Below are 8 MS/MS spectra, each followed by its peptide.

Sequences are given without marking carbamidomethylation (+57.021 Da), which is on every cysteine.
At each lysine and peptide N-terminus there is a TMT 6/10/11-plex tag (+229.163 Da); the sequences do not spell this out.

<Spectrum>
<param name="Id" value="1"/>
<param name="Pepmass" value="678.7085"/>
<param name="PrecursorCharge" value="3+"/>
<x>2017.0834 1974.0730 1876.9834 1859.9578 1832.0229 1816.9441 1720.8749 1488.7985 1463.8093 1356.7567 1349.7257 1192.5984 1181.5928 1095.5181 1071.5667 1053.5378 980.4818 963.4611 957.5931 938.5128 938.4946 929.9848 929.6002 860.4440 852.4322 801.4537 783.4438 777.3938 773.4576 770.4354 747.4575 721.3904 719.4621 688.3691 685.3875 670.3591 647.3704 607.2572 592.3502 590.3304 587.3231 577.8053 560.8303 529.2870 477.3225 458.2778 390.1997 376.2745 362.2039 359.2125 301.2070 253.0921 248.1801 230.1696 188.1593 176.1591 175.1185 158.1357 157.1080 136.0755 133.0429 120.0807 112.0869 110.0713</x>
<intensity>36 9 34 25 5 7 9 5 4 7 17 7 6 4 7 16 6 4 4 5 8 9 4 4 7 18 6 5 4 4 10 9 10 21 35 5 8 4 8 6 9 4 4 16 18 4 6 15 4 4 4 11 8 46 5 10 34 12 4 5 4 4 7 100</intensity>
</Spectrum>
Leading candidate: CKPLYNDRPWAR
Reliability: 0.99
Mods: only the fixed ones | Theoretical neutral mass: 2033.1035 Da | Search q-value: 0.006 | Observed mass: 2033.104 Da
Assignments: 112.0869 R-NH3 immonium; 133.0429 C(cam) immonium; 136.0755 Y immonium; 157.1080 y1-H2O; 175.1185 y1; 230.1696 intact tag; 362.2039 a1; 390.1997 b1; 529.2870 y4; 560.8303 b5++; 685.3875 y5; 719.4621 a2; 747.4575 b2; 929.6002 a4; 957.5931 b4; 1349.7257 b7; 1488.7985 b8-NH3

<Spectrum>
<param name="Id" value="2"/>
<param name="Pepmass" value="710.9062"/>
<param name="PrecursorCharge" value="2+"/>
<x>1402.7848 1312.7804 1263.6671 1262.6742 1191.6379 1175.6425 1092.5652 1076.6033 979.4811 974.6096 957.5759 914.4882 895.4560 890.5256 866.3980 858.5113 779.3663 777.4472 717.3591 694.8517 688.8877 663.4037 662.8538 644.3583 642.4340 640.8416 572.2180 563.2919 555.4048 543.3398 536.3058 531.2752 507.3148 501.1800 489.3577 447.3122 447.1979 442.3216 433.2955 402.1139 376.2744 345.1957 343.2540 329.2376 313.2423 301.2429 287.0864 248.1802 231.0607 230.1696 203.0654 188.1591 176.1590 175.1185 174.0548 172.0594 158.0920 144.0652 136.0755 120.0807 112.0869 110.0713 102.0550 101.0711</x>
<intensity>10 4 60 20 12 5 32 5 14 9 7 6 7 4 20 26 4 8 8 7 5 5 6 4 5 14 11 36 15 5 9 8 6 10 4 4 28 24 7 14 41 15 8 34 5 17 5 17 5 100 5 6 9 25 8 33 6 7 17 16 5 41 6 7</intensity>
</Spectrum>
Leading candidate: DWINGVMK
Reliability: 0.90
Mods: only the fixed ones | Theoretical neutral mass: 1419.7950 Da | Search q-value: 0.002 | Observed mass: 1419.798 Da
Assignments: 230.1696 intact tag; 345.1957 b1; 376.2744 y1; 507.3148 y2; 531.2752 b2; 644.3583 b3; 663.4037 y4; 777.4472 y5; 890.5256 y6; 914.4882 b6; 1076.6033 y7

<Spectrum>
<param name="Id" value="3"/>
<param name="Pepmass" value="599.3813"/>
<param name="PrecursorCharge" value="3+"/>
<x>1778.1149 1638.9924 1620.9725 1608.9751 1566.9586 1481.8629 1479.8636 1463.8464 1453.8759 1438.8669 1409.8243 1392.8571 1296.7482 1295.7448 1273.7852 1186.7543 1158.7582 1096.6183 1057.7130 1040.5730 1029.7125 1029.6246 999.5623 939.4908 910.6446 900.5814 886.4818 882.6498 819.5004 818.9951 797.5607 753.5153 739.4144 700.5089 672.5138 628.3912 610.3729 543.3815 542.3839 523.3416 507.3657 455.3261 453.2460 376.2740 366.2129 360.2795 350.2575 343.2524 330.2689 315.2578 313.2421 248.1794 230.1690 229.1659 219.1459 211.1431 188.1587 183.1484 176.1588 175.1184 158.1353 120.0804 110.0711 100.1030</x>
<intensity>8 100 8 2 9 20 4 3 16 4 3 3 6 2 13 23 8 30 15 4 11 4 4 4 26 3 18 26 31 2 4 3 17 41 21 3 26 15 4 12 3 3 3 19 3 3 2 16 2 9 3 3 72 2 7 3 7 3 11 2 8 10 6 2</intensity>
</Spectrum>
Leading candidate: LKPLFESFK
Reliability: 0.99
Mods: only the fixed ones | Theoretical neutral mass: 1795.1216 Da | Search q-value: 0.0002 | Observed mass: 1795.122 Da
Assignments: 120.0804 F immonium; 183.1484 PL-CO internal; 211.1431 PL internal; 230.1690 intact tag; 315.2578 a1; 343.2524 b1; 366.2129 y7+++; 376.2740 y1; 523.3416 y2; 610.3729 y3; 628.3912 b7-H2O++; 672.5138 a2; 700.5089 b2; 739.4144 y4; 797.5607 b3; 882.6498 a4; 886.4818 y5; 910.6446 b4; 999.5623 y6; 1029.7125 a5; 1057.7130 b5; 1096.6183 y7; 1158.7582 a6; 1186.7543 b6; 1273.7852 b7; 1453.8759 y8

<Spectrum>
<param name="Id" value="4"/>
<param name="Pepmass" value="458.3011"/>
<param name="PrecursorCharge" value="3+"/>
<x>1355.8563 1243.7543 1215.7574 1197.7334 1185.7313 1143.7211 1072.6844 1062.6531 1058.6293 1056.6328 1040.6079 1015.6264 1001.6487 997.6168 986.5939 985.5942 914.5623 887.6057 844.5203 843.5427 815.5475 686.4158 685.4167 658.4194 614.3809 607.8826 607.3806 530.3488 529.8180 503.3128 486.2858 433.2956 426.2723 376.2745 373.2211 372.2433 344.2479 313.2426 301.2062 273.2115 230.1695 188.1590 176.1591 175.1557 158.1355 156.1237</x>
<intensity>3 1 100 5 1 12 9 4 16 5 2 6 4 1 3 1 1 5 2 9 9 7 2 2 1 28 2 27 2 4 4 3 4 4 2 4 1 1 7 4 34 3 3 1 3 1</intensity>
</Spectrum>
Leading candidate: AANKPGK
Reliability: 0.99
Mods: only the fixed ones | Theoretical neutral mass: 1371.8807 Da | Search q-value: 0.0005 | Observed mass: 1371.881 Da
Assignments: 230.1695 intact tag; 273.2115 a1; 301.2062 b1; 344.2479 a2; 372.2433 b2; 376.2745 y1; 433.2956 y2; 486.2858 b3; 530.3488 y3; 815.5475 a4; 843.5427 b4; 887.6057 y4; 997.6168 b6; 1001.6487 y5; 1072.6844 y6

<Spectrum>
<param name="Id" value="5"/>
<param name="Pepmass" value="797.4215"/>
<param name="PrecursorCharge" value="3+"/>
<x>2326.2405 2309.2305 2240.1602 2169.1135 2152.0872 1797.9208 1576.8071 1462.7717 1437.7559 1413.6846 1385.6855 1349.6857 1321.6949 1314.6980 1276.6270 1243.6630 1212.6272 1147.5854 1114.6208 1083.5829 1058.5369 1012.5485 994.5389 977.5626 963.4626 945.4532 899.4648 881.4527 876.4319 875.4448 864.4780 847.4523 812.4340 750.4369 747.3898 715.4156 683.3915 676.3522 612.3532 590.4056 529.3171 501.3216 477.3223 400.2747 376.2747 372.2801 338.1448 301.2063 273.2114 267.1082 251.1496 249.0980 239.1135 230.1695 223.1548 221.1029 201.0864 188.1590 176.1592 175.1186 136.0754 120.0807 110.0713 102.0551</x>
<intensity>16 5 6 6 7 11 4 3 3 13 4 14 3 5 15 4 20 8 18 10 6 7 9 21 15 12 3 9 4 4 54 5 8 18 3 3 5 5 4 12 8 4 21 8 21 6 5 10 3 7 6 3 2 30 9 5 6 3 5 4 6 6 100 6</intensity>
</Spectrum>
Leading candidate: AVEM(+15.99)AESLAEHINCLTK
Reliability: 0.99
Mods: oxidation on M4 | Theoretical neutral mass: 2389.2387 Da | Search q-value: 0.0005 | Observed mass: 2389.243 Da
Assignments: 102.0551 E immonium; 110.0713 H immonium; 201.0864 AE internal; 223.1548 HI-CO internal; 230.1695 intact tag; 239.1135 EH-CO internal; 249.0980 EH-H2O internal; 251.1496 HI internal; 267.1082 EH internal; 273.2114 a1; 301.2063 b1; 338.1448 AEH internal; 372.2801 a2; 376.2747 y1; 400.2747 b2; 477.3223 y2; 501.3216 a3; 529.3171 b3; 590.4056 y3; 612.3532 b4-CH4SO; 676.3522 b4; 683.3915 b5-CH4SO; 747.3898 b5; 750.4369 y4; 812.4340 b6-CH4SO; 847.4523 y5-NH3; 864.4780 y5; 876.4319 b6; 899.4648 b7-CH4SO; 945.4532 b7-H2O; 963.4626 b7; 977.5626 y6; 1012.5485 b8-CH4SO; 1058.5369 b8-H2O; 1083.5829 b9-CH4SO; 1114.6208 y7; 1147.5854 b9; 1212.6272 b10-CH4SO; 1243.6630 y8; 1276.6270 b10; 1314.6980 y9; 1349.6857 b11-CH4SO; 1385.6855 a11; 1413.6846 b11; 1462.7717 b12-CH4SO; 1576.8071 b13-CH4SO; 1797.9208 y14-CH4SO

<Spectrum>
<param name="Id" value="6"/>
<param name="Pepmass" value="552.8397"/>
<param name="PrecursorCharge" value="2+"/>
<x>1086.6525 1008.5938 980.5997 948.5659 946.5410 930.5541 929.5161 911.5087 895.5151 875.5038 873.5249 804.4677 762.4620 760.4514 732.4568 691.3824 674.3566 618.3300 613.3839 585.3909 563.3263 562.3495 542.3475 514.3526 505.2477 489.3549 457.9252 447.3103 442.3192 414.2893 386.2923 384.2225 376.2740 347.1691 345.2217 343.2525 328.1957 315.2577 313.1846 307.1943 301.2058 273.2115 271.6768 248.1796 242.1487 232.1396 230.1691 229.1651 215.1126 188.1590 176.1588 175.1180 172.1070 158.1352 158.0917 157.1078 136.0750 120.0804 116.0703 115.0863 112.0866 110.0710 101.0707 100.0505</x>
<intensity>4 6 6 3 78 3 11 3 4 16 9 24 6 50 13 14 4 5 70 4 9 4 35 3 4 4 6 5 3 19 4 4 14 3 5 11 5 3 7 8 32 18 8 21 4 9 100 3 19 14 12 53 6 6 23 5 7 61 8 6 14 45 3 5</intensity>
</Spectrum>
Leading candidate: ALQAFIGR
Reliability: 0.99
Mods: only the fixed ones | Theoretical neutral mass: 1103.6654 Da | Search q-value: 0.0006 | Observed mass: 1103.665 Da
Assignments: 101.0707 Q immonium; 112.0866 R-NH3 immonium; 120.0804 F immonium; 157.1078 y1-H2O; 158.0917 y1-NH3; 175.1180 y1; 215.1126 y2-NH3; 230.1691 intact tag; 232.1396 y2; 242.1487 LQ internal; 273.2115 a1; 301.2058 b1; 313.1846 LQA internal; 328.1957 y3-NH3; 345.2217 y3; 347.1691 QAF internal; 386.2923 a2; 414.2893 b2; 514.3526 a3; 542.3475 b3; 563.3263 y5; 585.3909 a4; 613.3839 b4; 674.3566 y6-NH3; 691.3824 y6; 732.4568 a5; 760.4514 b5; 804.4677 y7; 930.5541 b7

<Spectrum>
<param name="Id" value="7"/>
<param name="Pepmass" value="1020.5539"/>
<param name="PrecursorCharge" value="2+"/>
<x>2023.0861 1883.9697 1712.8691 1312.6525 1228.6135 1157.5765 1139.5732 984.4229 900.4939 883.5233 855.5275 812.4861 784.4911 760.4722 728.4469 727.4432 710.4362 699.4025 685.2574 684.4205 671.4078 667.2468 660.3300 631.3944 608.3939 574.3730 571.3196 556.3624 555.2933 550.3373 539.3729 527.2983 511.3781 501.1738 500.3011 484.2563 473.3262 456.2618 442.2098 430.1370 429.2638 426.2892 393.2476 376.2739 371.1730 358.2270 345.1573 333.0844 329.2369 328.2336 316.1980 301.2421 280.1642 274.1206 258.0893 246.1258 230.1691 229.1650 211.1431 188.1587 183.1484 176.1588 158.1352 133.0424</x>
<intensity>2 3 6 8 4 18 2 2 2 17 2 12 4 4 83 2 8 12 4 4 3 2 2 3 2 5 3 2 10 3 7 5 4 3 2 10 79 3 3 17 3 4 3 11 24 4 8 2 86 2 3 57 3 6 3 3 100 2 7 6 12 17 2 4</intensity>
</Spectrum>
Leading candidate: QAACYGVGIMPISSK
Reliability: 0.90
Mods: only the fixed ones | Theoretical neutral mass: 2039.0949 Da | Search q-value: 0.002 | Observed mass: 2039.093 Da
Assignments: 133.0424 C(cam) immonium; 230.1691 intact tag; 358.2270 b1; 376.2739 y1; 429.2638 b2; 500.3011 b3; 550.3373 y3; 660.3300 b4; 760.4722 y5

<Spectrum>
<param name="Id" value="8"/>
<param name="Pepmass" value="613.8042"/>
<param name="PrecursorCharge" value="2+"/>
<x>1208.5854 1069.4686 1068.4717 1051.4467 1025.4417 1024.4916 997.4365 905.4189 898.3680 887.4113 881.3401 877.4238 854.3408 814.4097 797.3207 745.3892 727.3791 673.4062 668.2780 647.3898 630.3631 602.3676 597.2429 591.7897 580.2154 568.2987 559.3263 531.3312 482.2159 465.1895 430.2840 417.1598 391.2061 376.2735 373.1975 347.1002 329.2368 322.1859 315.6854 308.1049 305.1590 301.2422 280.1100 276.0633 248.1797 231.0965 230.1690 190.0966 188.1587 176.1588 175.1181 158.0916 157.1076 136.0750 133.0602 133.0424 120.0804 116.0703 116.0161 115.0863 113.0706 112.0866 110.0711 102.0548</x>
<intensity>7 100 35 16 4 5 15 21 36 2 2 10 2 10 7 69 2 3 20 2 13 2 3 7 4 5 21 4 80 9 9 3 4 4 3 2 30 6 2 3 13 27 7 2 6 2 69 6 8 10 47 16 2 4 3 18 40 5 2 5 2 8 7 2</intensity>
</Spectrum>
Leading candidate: VTEADCFR
Reliability: 0.99
Mods: only the fixed ones | Theoretical neutral mass: 1225.5964 Da | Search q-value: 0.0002 | Observed mass: 1225.594 Da
Assignments: 102.0548 E immonium; 112.0866 R-NH3 immonium; 120.0804 F immonium; 133.0424 C(cam) immonium; 157.1076 y1-H2O; 158.0916 y1-NH3; 175.1181 y1; 230.1690 intact tag; 231.0965 TE internal; 276.0633 DC internal; 280.1100 CF-CO internal; 301.2422 a1; 305.1590 y2-NH3; 308.1049 CF internal; 322.1859 y2; 329.2368 b1; 347.1002 ADC internal; 417.1598 TEAD internal; 430.2840 b2; 465.1895 y3-NH3; 482.2159 y3; 531.3312 a3; 559.3263 b3; 580.2154 y4-NH3; 597.2429 y4; 602.3676 a4; 630.3631 b4; 668.2780 y5; 727.3791 b5-H2O; 745.3892 b5; 797.3207 y6; 877.4238 a6; 881.3401 y7-NH3; 887.4113 b6-H2O; 898.3680 y7; 905.4189 b6

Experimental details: This sample is of Nematostella vectensis origin. Protease for the digest: trypsin. Instrument for these spectra: Q Exactive.